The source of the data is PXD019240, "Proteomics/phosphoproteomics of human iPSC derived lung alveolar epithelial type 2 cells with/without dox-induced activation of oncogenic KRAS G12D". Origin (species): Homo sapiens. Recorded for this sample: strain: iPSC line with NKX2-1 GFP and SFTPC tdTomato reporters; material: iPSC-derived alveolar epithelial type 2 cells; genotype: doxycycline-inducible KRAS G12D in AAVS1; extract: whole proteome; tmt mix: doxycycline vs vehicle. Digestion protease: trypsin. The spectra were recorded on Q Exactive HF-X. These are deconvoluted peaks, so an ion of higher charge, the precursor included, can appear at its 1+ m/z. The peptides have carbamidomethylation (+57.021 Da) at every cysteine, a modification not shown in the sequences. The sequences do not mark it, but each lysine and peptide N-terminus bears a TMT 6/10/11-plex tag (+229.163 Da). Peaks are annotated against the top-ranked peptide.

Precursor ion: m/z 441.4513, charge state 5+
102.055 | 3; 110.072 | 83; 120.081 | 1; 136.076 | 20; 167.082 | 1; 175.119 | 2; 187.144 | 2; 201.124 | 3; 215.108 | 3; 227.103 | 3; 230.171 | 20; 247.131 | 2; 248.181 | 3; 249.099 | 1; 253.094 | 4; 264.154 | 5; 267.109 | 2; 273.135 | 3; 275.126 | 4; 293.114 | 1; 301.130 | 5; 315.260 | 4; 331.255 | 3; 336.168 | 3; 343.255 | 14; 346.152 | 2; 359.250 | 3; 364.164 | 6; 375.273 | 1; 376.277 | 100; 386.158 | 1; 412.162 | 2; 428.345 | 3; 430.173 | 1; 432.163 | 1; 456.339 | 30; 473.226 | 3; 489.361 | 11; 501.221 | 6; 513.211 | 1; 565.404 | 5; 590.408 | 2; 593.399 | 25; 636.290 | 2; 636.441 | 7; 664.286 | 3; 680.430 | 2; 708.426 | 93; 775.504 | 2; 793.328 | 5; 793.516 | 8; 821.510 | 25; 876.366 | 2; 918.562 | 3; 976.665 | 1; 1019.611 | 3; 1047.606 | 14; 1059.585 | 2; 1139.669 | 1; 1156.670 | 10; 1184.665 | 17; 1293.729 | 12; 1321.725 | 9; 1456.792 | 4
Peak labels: 102.055 (imm. E), 110.072 (imm. H), 136.076 (imm. Y), 227.103 (internal-PE), 230.171 (tag ion), 247.131 (internal-HH-CO), 249.099 (internal-EH-H2O), 253.094 (internal-HD), 267.109 (internal-EH), 273.135 (internal-HY-CO), 275.126 (internal-HH), 293.114 (internal-YE), 301.130 (internal-HY), 315.260 (a1), 343.255 (b1), 346.152 (internal-PEH-H2O), 359.250 (y1-NH3), 364.164 (internal-PEH), 376.277 (y1), 412.162 (internal-HYE-H2O), 428.345 (a2), 430.173 (internal-HYE), 456.339 (b2), 489.361 (y2), 501.221 (internal-PEHH), 565.404 (a3), 590.408 (y3), 593.399 (b3), 664.286 (internal-PEHHY), 680.430 (a4), 708.426 (b4), 793.328 (internal-PEHHYE), 793.516 (a5), 821.510 (b5), 918.562 (b6), 1019.611 (a7), 1047.606 (b7), 1156.670 (a8), 1184.665 (b8), 1293.729 (a9), 1321.725 (b9)
Putative IDs:
* LIHDLPEHHYETLK [almost certain, 99%]
Calculated mass: 2202.2203 Da; Precursor error: -0.1 ppm; Intensity explained: 91%; Bonds covered: 12 of 13; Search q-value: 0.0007; Species: Homo sapiens; Precursor neutral mass: 2202.220 Da